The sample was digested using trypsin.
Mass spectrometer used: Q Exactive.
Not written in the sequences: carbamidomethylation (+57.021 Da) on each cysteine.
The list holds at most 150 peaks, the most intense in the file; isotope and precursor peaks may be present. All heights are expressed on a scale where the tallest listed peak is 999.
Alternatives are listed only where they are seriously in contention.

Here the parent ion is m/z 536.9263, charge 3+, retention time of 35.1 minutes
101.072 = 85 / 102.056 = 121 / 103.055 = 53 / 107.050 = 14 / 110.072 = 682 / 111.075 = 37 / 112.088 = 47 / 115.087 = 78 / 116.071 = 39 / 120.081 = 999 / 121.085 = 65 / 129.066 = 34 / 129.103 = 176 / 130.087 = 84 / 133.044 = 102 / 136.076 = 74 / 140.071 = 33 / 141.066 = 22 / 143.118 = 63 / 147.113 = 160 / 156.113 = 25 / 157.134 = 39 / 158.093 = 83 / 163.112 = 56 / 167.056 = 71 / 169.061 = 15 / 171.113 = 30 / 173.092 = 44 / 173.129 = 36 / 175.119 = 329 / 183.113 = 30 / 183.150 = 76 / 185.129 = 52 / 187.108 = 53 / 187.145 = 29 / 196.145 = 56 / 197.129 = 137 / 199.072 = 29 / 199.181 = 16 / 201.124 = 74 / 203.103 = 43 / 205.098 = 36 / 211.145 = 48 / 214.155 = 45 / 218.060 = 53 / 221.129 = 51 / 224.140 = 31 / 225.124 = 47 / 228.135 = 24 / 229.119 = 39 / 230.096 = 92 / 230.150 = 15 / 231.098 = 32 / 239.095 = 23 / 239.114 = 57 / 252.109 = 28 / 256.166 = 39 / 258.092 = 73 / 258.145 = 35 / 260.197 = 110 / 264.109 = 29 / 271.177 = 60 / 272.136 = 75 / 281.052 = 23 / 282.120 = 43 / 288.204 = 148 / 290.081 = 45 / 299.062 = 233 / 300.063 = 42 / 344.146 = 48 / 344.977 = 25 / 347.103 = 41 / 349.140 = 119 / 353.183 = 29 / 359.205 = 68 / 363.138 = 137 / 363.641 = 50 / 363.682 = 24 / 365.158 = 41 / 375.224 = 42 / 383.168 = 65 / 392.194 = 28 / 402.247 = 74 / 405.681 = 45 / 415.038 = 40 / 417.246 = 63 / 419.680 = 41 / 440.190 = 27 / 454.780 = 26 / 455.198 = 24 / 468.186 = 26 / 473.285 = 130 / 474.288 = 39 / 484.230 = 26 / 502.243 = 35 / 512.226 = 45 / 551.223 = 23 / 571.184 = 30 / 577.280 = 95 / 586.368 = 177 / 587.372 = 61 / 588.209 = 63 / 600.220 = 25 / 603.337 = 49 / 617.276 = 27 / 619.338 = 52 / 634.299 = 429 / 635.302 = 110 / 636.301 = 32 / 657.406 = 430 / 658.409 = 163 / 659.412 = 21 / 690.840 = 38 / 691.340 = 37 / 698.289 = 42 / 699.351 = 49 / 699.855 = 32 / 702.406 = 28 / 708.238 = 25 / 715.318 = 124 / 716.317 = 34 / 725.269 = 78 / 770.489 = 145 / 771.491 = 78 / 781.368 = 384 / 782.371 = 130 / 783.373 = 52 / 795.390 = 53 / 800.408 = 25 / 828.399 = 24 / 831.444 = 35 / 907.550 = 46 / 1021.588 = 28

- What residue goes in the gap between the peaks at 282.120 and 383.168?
  With a residue mass of 101.048, threonine (T) matches the gap of 101.048.

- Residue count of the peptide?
  Its length is 14 residues.

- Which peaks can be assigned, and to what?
  y1	175.119
y2	288.204
y3	417.246
y4	577.280
y5	634.299
y6	781.368
b3	282.120
b4	383.168
b7	715.318
b8	828.399
y1-NH3	158.093
y2-NH3	271.177
y5-NH3	617.276
b3-H2O	264.109
b4-H2O	365.158
b5-H2O	512.226
b7-NH3	698.289
a8	800.408
internal GL-CO	143.118
internal GL	171.113
internal FG	205.098
internal GC	218.060
internal HT	239.114
internal CE	290.081
internal GCE	347.103
immonium Q	101.072
immonium E	102.056
immonium H	110.072
immonium R-NH3	112.088
immonium F	120.081
immonium C(cam)	133.044
immonium H M+1	111.075
immonium F M+1	121.085
y5 M+1	635.302
y5 M+2	636.301
b7 M+1	716.317
y6 M+1	782.371
y6 M+2	783.373

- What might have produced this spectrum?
  GSHTFQGLFGCELR
Probability: 99%

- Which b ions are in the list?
  b3, b4, b7 and b8.

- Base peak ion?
  The ion immonium F gives the peak at m/z 120.081; it corresponds to the immonium ion of phenylalanine.

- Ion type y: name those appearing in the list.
  y1, y2, y3, y4, y5 and y6.

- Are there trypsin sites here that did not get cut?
  No.